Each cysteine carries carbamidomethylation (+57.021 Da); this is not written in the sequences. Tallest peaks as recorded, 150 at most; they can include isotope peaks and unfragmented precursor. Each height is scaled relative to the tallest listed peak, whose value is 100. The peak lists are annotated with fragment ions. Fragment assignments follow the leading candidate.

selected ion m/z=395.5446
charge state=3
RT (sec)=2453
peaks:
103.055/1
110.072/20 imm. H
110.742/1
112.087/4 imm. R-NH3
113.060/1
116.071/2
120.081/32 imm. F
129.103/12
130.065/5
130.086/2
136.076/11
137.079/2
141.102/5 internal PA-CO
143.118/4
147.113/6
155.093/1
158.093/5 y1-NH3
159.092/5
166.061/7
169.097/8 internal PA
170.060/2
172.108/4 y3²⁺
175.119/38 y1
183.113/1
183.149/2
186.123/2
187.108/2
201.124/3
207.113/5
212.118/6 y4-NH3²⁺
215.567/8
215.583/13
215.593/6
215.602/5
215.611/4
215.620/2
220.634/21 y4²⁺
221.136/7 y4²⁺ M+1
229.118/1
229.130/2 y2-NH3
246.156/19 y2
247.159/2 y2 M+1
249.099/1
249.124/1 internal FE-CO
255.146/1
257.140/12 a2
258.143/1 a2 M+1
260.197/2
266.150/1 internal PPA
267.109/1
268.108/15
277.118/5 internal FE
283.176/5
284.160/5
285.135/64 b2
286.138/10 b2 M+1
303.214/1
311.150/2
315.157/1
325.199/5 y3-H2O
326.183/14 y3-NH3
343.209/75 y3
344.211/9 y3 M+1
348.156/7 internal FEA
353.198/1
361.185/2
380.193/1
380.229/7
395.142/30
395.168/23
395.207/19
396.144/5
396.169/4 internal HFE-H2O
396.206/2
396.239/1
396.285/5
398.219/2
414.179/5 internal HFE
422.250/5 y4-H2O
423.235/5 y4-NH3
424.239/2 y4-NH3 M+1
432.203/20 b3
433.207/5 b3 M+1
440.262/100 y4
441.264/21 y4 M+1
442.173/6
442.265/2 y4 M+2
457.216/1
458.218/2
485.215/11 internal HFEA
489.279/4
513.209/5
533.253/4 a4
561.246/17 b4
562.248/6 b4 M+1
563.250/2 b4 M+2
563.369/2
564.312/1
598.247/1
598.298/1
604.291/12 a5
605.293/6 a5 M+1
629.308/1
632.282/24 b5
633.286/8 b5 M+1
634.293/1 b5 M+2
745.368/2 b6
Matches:
- FHFEALPPAR	very strong
Formula: C57H81N15O13
Calculated mass: 1183.6138 Da
Precursor mass error: -1.6 ppm
Intensity explained: 70%
Cleavages seen: 8 of 9
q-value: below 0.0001
Species: Homo sapiens
Neutral mass: 1183.612 Da
Order taken from the database: F1-H2

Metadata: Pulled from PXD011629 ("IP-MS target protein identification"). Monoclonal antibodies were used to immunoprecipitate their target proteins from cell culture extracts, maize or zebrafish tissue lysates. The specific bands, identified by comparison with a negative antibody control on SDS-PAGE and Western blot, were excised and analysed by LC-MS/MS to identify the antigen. Experimental condition: material: SDS-PAGE gel band of immunoprecipitate; treatment: immunoprecipitation with monoclonal antibody; extract: antibody pull-down, in-gel digest. Proteolytic enzyme: trypsin. Which fragmentation method? HCD.